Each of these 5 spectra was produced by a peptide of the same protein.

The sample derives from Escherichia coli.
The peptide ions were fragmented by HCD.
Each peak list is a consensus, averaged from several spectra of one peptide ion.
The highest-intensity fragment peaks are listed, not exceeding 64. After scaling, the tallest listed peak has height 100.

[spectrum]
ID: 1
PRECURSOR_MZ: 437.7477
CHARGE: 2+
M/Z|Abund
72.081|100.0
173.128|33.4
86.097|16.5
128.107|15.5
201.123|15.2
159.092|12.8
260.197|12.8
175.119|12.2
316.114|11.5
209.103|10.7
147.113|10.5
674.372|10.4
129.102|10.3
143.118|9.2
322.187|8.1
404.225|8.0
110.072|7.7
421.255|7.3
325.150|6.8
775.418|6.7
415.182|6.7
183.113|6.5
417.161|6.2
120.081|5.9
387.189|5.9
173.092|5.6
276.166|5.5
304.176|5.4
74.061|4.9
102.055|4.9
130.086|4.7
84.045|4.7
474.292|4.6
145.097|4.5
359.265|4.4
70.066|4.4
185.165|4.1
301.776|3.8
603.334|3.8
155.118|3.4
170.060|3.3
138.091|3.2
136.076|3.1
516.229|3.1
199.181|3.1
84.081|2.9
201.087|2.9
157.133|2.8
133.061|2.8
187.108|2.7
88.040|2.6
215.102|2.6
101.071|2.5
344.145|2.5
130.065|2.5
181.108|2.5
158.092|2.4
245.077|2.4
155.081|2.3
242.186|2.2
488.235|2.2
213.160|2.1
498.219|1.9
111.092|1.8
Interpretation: VTAEDVLK [0.99]
What each peak is:
  72.081 imm(V)
  74.061 imm(T)
  84.045 imm(E-H2O)
  84.081 imm(K-NH3)
  86.097 imm(L/I)
  88.040 imm(D)
  102.055 imm(E)
  129.102 y1-H2O
  130.086 y1-NH3
  145.097 internal-TA-CO
  147.113 y1
  155.081 internal-TA-H2O
  173.092 internal-TA
  173.128 a2
  183.113 b2-H2O
  185.165 internal-VL-CO
  187.108 internal-DV-CO
  201.087 internal-AE
  201.123 b2
  213.160 internal-VL
  215.102 internal-DV
  242.186 y2-H2O
  245.077 internal-ED
  260.197 y2
  316.114 internal-AED
  344.145 internal-EDV
  359.265 y3
  415.182 internal-AEDV
  417.161 internal-TAED
  474.292 y4
  488.235 a5
  498.219 b5-H2O
  516.229 b5
  603.334 y5
  674.372 y6
  775.418 y7

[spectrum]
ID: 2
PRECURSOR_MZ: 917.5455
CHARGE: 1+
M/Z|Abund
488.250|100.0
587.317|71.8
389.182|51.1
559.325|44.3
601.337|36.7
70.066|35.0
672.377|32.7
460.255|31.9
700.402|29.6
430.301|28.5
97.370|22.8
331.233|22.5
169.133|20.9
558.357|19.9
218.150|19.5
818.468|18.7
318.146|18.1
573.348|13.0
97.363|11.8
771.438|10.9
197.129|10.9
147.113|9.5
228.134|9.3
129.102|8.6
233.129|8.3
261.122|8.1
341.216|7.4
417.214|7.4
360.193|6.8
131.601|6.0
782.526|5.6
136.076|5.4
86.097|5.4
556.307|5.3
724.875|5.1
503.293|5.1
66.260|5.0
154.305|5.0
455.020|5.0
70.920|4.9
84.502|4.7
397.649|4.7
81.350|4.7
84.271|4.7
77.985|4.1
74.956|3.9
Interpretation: VPYGAVLAK [0.99]
What each peak is:
  70.066 imm(P)
  86.097 imm(L/I)
  129.102 y1-H2O
  136.076 imm(Y)
  147.113 y1
  169.133 a2
  197.129 b2
  218.150 y2
  228.134 internal-GAV
  233.129 internal-PY-CO
  261.122 internal-PY
  318.146 internal-PYG
  331.233 y3
  341.216 internal-GAVL
  360.193 b3
  389.182 internal-PYGA
  417.214 b4
  430.301 y4
  460.255 a5
  488.250 b5
  558.357 y6
  559.325 a6
  587.317 b6
  601.337 internal-PYGAVL
  700.402 b7
  771.438 b8
  818.468 y8

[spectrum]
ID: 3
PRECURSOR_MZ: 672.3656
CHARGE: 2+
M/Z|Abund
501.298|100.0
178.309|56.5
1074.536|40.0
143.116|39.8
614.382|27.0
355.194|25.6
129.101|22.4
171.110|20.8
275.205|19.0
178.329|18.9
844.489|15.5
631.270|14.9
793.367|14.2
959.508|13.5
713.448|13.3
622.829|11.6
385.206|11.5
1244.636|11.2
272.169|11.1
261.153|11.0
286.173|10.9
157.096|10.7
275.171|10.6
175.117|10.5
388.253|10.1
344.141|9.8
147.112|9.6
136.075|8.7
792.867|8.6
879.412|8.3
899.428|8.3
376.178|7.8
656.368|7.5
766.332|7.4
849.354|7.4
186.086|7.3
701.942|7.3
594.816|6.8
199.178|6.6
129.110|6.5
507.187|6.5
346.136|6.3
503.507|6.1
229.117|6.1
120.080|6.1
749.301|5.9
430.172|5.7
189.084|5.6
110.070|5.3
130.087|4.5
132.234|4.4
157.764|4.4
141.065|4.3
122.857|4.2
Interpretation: VGIDDMVIPEKK [0.99]
What each peak is:
  129.101 a2
  130.087 y1-NH3
  143.116 internal-GI-CO
  147.112 y1
  157.096 b2
  171.110 internal-GI
  229.117 internal-ID
  275.205 y2
  344.141 internal-IDD
  346.136 internal-DMV
  355.194 internal-PEK
  385.206 b4
  501.298 y4
  614.382 y5
  622.829 y11++
  631.270 b6
  713.448 y6
  844.489 y7
  959.508 y8
  1074.536 y9
  1244.636 y11

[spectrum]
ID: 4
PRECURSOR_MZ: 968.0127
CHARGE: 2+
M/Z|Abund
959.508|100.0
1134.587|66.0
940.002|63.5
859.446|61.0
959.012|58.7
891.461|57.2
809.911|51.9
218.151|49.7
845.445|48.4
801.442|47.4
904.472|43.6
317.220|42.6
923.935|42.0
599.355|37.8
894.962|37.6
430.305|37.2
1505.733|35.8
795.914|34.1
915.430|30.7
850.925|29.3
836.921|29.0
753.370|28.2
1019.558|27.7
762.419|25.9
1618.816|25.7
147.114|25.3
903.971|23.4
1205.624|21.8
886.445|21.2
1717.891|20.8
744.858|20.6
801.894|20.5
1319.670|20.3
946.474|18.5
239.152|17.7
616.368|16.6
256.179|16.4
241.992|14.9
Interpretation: VRITEYEKDANGELVAK [0.99]
What each peak is:
  147.114 y1
  218.151 y2
  239.152 b2-NH3
  256.179 b2
  317.220 y3
  430.305 y4
  599.355 b5
  616.368 y6
  744.858 b13-NH3++
  753.370 b13++
  762.419 b6
  809.911 b14++
  859.446 b15++
  886.445 b16-NH3++
  891.461 b7
  894.962 b16++
  959.012 parent-H2O++
  959.508 parent-NH3++
  1019.558 b8
  1134.587 b9
  1205.624 b10
  1319.670 b11
  1505.733 b13
  1618.816 b14
  1717.891 b15

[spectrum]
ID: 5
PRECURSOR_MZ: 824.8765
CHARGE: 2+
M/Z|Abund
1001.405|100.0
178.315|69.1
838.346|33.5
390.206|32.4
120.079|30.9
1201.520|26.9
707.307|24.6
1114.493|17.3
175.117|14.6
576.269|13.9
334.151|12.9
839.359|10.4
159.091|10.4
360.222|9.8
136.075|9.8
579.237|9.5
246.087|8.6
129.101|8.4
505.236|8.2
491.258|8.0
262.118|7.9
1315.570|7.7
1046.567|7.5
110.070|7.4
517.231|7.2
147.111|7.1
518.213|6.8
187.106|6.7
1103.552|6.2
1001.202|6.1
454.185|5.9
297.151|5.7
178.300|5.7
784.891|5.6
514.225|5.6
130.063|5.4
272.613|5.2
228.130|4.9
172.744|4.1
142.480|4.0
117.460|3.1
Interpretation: VSFNSIYMMADSGAR [0.99]
What each peak is:
  120.079 imm(F)
  136.075 imm(Y)
  175.117 y1
  187.106 b2
  262.118 internal-FN
  390.206 y4
  505.236 y5
  517.231 b5-H2O
  518.213 b5-NH3
  576.269 y6
  707.307 y7
  838.346 y8
  839.359 y8 iso1
  1001.405 y9
  1114.493 y10
  1201.520 y11
  1315.570 y12

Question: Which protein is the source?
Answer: DNA-directed RNA polymerase subunit beta' (rpoC, P0A8T7).

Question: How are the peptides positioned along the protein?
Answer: VRITEYEKDANGELVAK (550-566), VGIDDMVIPEKK (639-650), VSFNSIYMMADSGAR (717-731), VTAEDVLK (843-850), VPYGAVLAK (997-1005).

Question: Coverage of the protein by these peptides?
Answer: The covered part amounts to 61 of 1407 residues (4%).